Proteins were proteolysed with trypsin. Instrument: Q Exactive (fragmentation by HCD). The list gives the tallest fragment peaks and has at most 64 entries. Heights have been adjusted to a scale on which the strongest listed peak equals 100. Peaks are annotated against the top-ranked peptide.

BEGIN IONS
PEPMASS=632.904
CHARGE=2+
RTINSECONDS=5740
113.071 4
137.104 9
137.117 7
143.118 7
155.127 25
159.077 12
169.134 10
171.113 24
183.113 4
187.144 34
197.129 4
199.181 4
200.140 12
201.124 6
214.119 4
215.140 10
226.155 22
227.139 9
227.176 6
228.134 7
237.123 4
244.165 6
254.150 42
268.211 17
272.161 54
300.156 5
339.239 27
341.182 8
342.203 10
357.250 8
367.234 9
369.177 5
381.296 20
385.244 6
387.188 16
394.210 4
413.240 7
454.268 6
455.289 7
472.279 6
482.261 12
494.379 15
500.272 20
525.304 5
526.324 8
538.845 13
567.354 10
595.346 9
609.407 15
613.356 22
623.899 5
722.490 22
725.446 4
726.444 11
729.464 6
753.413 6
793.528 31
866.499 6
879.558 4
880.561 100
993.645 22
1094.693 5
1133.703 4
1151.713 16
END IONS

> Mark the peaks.
ion	m/z
y1-H2O+	137.117
a2+	143.118
y1+	155.127
internal-GT	159.077
b2+	171.113
internal-LS-H2O	183.113
internal-TL-CO	187.144
internal-TL-H2O	197.129
internal-IL-CO	199.181
internal-LS	201.124
internal-TL	215.140
internal-IL	227.176
a3+	244.165
b3-H2O+	254.150
y2+	268.211
b3+	272.161
internal-ALD	300.156
internal-LDI	342.203
a4+	357.250
b4-H2O+	367.234
y3+	381.296
b4+	385.244
internal-SALD	387.188
internal-ALDI	413.240
b5-H2O+	454.268
internal-LDIL	455.289
b5+	472.279
y4+	494.379
b6-H2O+	525.304
y10-H2O++	538.845
y11-H2O++	567.354
y5+	609.407
p-H2O++	623.899
y6+	722.490
b8-H2O+	753.413
y7+	793.528
b9-H2O+	866.499
y8+	880.561
y9+	993.645
y10+	1094.693
y11-H2O+	1133.703
y11+	1151.713

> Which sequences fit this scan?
{"LGTLSALDILIK[+8.0142]": "firm"}

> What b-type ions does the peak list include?
b2, b3, b4 and b5.

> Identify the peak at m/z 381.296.
The signal at m/z 381.296 corresponds to y3+, namely the last 3 residues (LIK), charge 1+.

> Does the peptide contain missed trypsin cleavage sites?
No site was missed.